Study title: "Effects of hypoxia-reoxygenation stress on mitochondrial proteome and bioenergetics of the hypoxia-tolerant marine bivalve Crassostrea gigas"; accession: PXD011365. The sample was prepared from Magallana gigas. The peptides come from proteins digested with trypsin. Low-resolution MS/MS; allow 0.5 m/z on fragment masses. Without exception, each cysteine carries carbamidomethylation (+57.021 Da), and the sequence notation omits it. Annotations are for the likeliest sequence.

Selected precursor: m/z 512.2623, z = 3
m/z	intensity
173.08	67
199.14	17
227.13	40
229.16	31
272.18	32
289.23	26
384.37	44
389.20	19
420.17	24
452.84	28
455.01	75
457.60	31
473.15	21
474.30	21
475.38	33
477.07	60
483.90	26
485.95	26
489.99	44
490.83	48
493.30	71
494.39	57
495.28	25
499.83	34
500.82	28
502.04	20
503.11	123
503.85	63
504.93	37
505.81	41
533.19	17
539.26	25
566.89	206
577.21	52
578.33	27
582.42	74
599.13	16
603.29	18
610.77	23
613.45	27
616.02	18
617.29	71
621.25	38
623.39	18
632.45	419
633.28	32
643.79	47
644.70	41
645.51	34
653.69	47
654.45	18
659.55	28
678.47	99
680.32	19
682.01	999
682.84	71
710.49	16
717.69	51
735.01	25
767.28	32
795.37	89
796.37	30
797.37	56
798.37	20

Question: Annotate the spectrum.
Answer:
  566.89 y(10)^2
  632.45 y(11)^2
  682.01 y(12)^2
  173.08 b(2)
  272.18 b(3)
  621.25 b(6)

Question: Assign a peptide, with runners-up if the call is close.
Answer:
#1 TAVMFAFPDHATVK	firm, 99%